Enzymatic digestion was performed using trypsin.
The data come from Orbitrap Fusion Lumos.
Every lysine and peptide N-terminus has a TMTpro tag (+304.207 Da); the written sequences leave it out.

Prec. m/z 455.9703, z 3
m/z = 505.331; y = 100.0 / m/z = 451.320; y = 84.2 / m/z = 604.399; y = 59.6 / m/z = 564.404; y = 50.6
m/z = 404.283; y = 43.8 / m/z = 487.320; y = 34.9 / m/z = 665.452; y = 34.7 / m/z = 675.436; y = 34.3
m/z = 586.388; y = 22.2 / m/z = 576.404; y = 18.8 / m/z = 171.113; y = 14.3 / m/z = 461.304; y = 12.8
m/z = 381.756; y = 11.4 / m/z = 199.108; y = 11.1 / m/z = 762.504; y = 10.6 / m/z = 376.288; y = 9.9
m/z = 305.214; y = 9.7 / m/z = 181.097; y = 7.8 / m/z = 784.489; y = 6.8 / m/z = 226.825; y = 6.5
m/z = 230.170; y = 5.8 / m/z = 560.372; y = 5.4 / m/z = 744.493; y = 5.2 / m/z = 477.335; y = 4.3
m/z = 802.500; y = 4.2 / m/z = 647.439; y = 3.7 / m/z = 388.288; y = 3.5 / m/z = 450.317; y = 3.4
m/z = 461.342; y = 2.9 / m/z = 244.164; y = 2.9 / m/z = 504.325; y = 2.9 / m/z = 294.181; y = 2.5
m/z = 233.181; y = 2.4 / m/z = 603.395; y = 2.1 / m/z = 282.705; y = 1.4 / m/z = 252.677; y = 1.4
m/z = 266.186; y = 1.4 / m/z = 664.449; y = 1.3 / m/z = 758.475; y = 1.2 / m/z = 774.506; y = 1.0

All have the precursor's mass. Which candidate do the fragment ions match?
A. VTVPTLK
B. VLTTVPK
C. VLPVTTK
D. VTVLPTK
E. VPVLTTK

VTVPTLK, labeled A.

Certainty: 99%
Ions assigned: b2 at 505.331, y1 at 451.320, b3 at 604.399, y2 at 564.404, b1 at 404.283, b2-H2O at 487.320, y3 at 665.452, b3-H2O at 586.388, a3 at 576.404, int PT-CO at 171.113, y4²⁺ at 381.756, int PT at 199.108, y4 at 762.504, a1 at 376.288, whole tag at 305.214, int PT-H2O at 181.097, b5-H2O at 784.489, y4-H2O at 744.493, a2 at 477.335, b5 at 802.500, y3-H2O at 647.439, y2²⁺ at 282.705, a5 at 774.506